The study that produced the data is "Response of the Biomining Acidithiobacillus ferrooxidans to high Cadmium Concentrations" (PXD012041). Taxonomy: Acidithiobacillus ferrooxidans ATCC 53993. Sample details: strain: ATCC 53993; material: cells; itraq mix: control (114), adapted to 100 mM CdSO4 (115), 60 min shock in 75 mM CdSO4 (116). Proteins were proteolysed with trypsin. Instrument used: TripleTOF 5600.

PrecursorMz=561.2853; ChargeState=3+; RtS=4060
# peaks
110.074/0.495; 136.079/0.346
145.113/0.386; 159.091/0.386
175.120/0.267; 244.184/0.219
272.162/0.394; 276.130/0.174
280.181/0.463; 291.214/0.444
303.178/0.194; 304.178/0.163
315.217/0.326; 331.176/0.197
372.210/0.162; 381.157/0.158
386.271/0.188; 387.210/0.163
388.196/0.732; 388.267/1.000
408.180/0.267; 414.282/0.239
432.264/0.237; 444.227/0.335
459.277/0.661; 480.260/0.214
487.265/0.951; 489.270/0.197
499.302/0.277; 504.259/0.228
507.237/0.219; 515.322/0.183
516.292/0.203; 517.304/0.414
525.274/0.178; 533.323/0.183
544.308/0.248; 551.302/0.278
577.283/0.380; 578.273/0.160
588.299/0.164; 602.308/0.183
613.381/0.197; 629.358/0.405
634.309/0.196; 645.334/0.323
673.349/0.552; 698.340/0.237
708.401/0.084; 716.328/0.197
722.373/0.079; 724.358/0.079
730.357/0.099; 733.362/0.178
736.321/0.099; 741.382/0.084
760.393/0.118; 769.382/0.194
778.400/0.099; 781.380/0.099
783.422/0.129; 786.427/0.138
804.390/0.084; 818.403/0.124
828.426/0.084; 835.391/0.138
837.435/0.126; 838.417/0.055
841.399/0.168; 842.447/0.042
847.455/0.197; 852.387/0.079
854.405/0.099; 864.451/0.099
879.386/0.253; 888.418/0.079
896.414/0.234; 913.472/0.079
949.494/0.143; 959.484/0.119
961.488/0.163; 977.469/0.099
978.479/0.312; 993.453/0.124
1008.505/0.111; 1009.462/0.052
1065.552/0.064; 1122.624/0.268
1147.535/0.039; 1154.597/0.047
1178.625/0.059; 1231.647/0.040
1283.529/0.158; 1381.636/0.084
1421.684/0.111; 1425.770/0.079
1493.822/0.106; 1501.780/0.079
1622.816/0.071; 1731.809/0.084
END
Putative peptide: (+144.10)-GEGVWLYDTEGRR (confidence 99%)
PTMs: an iTRAQ 4-plex tag on the N-terminus | Chemical formula: C71[13C]3H112N21[15N]O23 | Intensity explained: 21% | Organism: Acidithiobacillus ferrooxidans | Observed mass: 1680.834 Da | Order not fixed by the main ion series: G1-E2, D8-R12
Ion assignments:
m/z 159.09: imm W
m/z 175.12: y1
m/z 303.18: a2
m/z 331.18: b2
m/z 388.20: b3
m/z 487.27: b4
m/z 673.35: b5
m/z 716.33: y6-NH3
m/z 733.36: y6
m/z 786.43: b6
m/z 879.39: y7-NH3
m/z 896.41: y7
m/z 949.49: b7
m/z 1147.54: b9-H2O